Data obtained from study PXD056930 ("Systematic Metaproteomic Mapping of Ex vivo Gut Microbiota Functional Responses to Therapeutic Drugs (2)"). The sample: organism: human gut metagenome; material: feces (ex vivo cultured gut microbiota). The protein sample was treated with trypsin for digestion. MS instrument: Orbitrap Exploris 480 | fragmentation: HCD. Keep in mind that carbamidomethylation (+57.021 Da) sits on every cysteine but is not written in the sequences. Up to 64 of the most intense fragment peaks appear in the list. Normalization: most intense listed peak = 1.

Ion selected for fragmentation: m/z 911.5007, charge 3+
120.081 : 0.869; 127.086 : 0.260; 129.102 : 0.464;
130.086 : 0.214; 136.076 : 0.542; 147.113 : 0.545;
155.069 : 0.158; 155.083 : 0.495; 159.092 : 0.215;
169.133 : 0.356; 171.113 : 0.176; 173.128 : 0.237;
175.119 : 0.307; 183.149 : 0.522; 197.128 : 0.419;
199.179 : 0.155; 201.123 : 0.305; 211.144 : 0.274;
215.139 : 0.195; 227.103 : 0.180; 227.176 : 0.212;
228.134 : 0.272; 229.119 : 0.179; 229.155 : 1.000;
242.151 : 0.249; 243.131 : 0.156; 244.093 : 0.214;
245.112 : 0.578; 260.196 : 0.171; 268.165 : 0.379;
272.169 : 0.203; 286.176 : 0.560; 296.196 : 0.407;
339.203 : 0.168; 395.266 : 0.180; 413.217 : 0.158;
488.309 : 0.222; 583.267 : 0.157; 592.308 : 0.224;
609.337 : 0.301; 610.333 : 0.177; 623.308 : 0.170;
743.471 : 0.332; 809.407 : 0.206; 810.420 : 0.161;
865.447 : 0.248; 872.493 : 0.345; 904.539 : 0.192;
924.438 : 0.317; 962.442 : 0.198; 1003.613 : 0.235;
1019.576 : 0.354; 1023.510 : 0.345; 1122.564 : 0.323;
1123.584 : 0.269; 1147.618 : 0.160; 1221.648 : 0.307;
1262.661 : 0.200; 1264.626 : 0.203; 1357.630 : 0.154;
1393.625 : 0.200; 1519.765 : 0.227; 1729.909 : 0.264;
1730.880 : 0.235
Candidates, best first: {"LNANPVPVVVPIGAEDQFEGVVDLIK": "99%"}
PTMs: none; Intensity explained: 39%; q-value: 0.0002; Neutral mass: 2731.480 Da; Residues whose order the peaks leave open: L1-N2, A3-N4, P5-V6, P7-V9, P11-I12, G13-E15, G20-V22, D23-L24
Fragment matches: 120.08 [imm(F)], 129.10 [y1-18], 130.09 [y1-17], 147.11 [y1], 228.13 [b2], 242.15 [internal IGA], 260.20 [y2], 268.17 [internal PIG], 296.20 [internal VPV], 339.20 [internal PIGA], 395.27 [internal VPVV], 413.22 [b4], 488.31 [y4], 592.31 [b6-17], 609.34 [b6], 743.47 [y7], 865.45 [y16^2], 872.49 [y8], 904.54 [b9], 1003.61 [b10], 1019.58 [y9], 1147.62 [y10], 1262.66 [y11], 1519.77 [y14], 1729.91 [y16]